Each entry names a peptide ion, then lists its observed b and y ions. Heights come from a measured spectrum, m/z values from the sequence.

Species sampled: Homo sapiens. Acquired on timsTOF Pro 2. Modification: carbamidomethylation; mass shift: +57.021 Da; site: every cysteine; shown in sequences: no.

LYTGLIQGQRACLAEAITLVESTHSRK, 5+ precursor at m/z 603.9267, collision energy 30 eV
390.246|67 (y3)
422.717|60 (y7^2)
435.224|56 (b4)
472.251|91 (y8^2)
527.305|52 (y4)
548.308|90 (b5)
579.317|100 (y10^2)
601.338|39 (b11^2)
661.392|41 (b6)
671.378|31 (y12^2)
715.385|56 (y6)
735.899|53 (y13^2)
737.895|62 (b13^2)
773.414|43 (b14^2)
789.451|25 (b7)
827.960|26 (y15^2)
837.935|63 (b15^2)
844.427|49 (y7)
943.494|34 (y17^2)
943.496|48 (y8)
1021.544|51 (y18^2)
1056.580|40 (y9)
1085.573|31 (y19^2)
1157.627|25 (y10)

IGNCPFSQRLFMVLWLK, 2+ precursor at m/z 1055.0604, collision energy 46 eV
445.186|99 (b4)
446.276|99 (y3)
559.360|94 (y4)
1060.499|100 (b9)
1320.652|49 (b11)
1420.813|74 (y11)

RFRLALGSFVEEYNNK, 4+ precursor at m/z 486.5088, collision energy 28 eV
261.156|32 (y2)
375.199|44 (y3)
407.756|72 (b7^2)
451.272|100 (b8^2)
524.806|91 (b9^2)
538.262|32 (y4)
574.340|48 (b10^2)
638.862|11 (b11^2)
644.399|31 (b5)
667.305|20 (y5)
703.383|36 (b12^2)
784.915|31 (b13^2)
796.347|32 (y6)
820.426|22 (y14^2)
895.416|56 (y7)
901.537|27 (b8)
1048.605|36 (b9)

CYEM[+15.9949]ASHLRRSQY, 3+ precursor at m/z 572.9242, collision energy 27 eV
324.101|10 (b2)
523.778|50 (y8^2)
559.297|54 (y9^2)
632.814|47 (y10^2)
671.216|36 (b5)
697.336|100 (y11^2)
778.867|79 (y12^2)

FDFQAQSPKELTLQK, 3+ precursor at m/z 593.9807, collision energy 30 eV
263.103|66 (b2)
388.255|46 (y3)
410.171|47 (b3)
478.792|76 (y8^2)
489.303|69 (y4)
586.338|51 (y10^2)
609.267|46 (b5)
621.856|100 (y11^2)
685.886|90 (y12^2)
731.430|20 (y6)
737.325|45 (b6)
753.385|25 (b13^2)
759.420|72 (y13^2)
816.933|30 (y14^2)
817.415|63 (b14^2)
956.578|62 (y8)
1043.609|33 (y9)

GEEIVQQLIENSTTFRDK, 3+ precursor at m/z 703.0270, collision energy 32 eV
262.140|28 (y2)
316.114|37 (b3)
418.241|27 (y3)
429.198|37 (b4)
484.743|3 (y8^2)
528.266|45 (b5)
549.265|2 (y9^2)
605.807|37 (y10^2)
656.325|22 (b6)
662.349|35 (y11^2)
666.357|21 (y5)
726.378|47 (y12^2)
767.405|19 (y6)
784.384|28 (b7)
790.407|44 (y13^2)
839.942|100 (y14^2)
854.437|27 (y7)
896.484|41 (y15^2)
897.468|30 (b8)
923.471|2 (b16^2)
961.005|46 (y16^2)
968.480|21 (y8)
1010.552|17 (b9)
1097.522|12 (y9)
1210.606|23 (y10)
1323.690|26 (y11)
1579.807|6 (y13)

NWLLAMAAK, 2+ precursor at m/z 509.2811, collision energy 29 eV
414.214|81 (b3)
420.228|90 (y4)
491.265|92 (y5)
604.349|45 (y6)
717.433|100 (y7)
903.512|76 (y8)

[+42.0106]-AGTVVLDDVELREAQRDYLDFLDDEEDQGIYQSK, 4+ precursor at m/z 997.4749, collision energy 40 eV
234.145|24 (y2)
362.203|27 (y3)
371.193|59 (b4)
469.733|42 (y8^2)
470.261|53 (b5)
525.267|100 (y4)
534.254|27 (y9^2)
583.345|19 (b6)
598.775|33 (y10^2)
638.351|28 (y5)
656.289|39 (y11^2)
695.372|71 (y6)
720.372|29 (b13^2)
823.431|36 (y7)
938.458|35 (y8)
1041.510|15 (b10)
1067.500|29 (y9)
1093.558|38 (b19^2)
1151.072|28 (b20^2)
1196.543|18 (y10)
1224.606|50 (b21^2)
1281.148|32 (b22^2)
1311.570|4 (y11)
1338.661|34 (b23^2)
1396.175|36 (b24^2)
1426.597|21 (y12)
1525.217|26 (b26^2)
1538.213|17 (y25^2)

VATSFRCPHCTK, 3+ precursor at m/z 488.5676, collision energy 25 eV
321.655|53 (y5^2)
408.191|21 (y3)
411.700|38 (b7^2)
545.250|51 (y4)
596.771|35 (y9^2)
647.295|81 (y10^2)
682.814|100 (y11^2)
802.333|30 (y6)
958.435|23 (y7)
1056.504|14 (b9)

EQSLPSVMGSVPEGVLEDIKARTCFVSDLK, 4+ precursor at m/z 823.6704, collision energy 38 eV
258.108|49 (b2)
345.140|37 (b3)
458.225|38 (b4)
462.256|34 (y4)
642.309|50 (b6)
719.398|54 (y12^2)
741.378|67 (b7)
776.911|54 (y13^2)
872.418|47 (b8)
897.975|47 (y15^2)
929.440|18 (b9)
947.509|54 (y16^2)
976.020|42 (y17^2)
1016.472|51 (b10)
1040.541|47 (y18^2)
1048.533|46 (b20^2)
1089.067|100 (y19^2)
1138.601|50 (y20^2)
1182.117|47 (y21^2)
1210.628|53 (y22^2)
1276.148|28 (y23^2)
1325.683|29 (y24^2)
1369.199|31 (y25^2)
1417.725|56 (y26^2)
1437.788|36 (y12)
1681.858|18 (y14)

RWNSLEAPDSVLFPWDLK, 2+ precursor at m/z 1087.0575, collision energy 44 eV
375.224|79 (y3)
657.347|100 (b5)
658.356|91 (y5)
786.389|97 (b6)
805.424|58 (y6)
857.426|50 (b7)
1368.691|68 (b12)
1516.768|21 (y13)